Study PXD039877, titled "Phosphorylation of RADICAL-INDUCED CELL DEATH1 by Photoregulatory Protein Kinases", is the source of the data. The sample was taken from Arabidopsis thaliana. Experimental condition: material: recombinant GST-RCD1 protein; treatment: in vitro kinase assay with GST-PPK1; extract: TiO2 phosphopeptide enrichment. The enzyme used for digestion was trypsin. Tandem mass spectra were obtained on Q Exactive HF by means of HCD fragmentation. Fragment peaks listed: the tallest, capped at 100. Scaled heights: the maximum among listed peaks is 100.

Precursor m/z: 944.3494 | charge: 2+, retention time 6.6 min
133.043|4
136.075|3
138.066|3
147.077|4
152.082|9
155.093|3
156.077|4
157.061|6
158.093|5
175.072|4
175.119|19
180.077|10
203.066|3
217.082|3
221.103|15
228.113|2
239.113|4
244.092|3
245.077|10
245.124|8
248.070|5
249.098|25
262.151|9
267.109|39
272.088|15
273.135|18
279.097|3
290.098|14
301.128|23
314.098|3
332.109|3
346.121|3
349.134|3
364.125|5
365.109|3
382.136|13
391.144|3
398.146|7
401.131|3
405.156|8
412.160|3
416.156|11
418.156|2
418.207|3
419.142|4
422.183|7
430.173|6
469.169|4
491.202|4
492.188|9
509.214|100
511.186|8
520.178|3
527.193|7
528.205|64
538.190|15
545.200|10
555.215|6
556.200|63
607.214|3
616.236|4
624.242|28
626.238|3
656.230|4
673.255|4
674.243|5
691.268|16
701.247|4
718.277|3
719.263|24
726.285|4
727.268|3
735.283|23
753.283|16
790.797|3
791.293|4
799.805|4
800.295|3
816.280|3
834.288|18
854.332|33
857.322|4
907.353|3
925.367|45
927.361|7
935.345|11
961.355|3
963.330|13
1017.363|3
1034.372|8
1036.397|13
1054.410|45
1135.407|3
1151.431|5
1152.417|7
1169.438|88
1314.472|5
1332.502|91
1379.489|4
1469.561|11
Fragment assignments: 175.12 (y1 +R); 262.15 (y2 +S); 422.18 (y3 +C[+57.0215]); 509.21 (y4 +S); 624.24 (y5 +D); 753.28 (y6 +E); 854.33 (y7 +T); 925.37 (y8 +A); 1054.41 (y9 +E); 1169.44 (y10 +D); 1332.50 (y11 +Y); 1469.56 (y12 +H); 735.28 (y12++); 799.81 (y13++ +E); 857.32 (y14++ +N[+0.9840]); 175.07 (b2 +SS); 290.10 (b3 +N[+0.9840]); 419.14 (b4 +E); 556.20 (b5 +H); 719.26 (b6 +Y); 834.29 (b7 +D); 963.33 (b8 +E); 1034.37 (b9 +A); 1379.49 (b12 +TED); 158.09 (y1-NH3); 245.12 (y2-NH3); 405.16 (y3-NH3); 491.20 (y4-H2O); 492.19 (y4-NH3); 607.21 (y5-NH3); 907.35 (y8-H2O); 1036.40 (y9-H2O); 1151.43 (y10-H2O); 1152.42 (y10-NH3); 726.29 (y12-H2O++); 790.80 (y13-H2O++); 791.29 (y13-NH3++); 157.06 (b2-H2O); 272.09 (b3-H2O); 401.13 (b4-H2O); 538.19 (b5-H2O); 701.25 (b6-H2O); 816.28 (b7-H2O); 147.08 (a2); 391.14 (a4); 528.21 (a5); 691.27 (a6); 935.35 (parent-H2O++); 203.07 (int. SN[+0.9840]); 217.08 (int. N[+0.9840]E-CO); 239.11 (int. EH-CO); 245.08 (int. N[+0.9840]E); 248.07 (int. SC[+57.0215]); 249.10 (int. EH-H2O); 267.11 (int. EH); 273.14 (int. HY-CO); 279.10 (int. YD); 301.13 (int. HY); 314.10 (int. SN[+0.9840]E-H2O); 332.11 (int. SN[+0.9840]E); 364.13 (int. N[+0.9840]EH-H2O); 382.14 (int. N[+0.9840]EH); 412.16 (int. EHY-H2O); 416.16 (int. HYD); 430.17 (int. EHY); 469.17 (int. SN[+0.9840]EH); 545.20 (int. N[+0.9840]EHY); 133.04 (imm(C(cam))); 136.08 (imm(Y))
Peptide call: SSN[+0.9840]EHYDEATEDSC[+57.0215]SR, 0.99
PTMs: deamidation on N3 and carbamidomethylation on C14
Molecular formula: C72H106N22O36S
Monoisotopic mass: 1886.6861 Da
Error: -1.0 ppm
Explained intensity: 89%
Bonds covered: 14 of 15
Neutral mass: 1886.684 Da
Stretches of unproven order: none